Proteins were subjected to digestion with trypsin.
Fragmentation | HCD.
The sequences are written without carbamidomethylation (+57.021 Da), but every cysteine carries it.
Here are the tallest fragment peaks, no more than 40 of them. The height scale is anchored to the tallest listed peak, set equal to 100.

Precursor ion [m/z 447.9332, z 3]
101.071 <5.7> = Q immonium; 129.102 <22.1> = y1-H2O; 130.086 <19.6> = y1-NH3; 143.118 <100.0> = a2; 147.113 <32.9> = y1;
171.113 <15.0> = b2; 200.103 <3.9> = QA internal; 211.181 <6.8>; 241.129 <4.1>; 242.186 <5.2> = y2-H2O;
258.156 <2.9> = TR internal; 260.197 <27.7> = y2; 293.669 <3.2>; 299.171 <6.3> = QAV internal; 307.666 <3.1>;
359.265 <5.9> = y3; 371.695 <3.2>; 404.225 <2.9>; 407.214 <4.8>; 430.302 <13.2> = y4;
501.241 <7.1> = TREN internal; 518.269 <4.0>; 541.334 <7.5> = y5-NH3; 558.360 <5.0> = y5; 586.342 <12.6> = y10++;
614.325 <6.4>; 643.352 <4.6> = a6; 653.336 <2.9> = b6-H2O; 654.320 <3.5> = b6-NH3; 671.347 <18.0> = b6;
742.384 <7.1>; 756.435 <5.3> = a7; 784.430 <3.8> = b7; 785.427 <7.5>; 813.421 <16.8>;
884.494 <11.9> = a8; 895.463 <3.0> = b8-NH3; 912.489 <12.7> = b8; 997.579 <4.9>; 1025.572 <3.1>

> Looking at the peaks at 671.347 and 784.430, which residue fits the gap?
Spacing 113.083 -> leucine or isoleucine (L/I), residue mass 113.084.

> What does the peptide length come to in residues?
Residues: 12.

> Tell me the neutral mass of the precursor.
The value is 1340.778 Da, the product of (m/z − 1.00728) and 3.

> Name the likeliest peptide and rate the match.
1. GITRENLQAVLK [confident]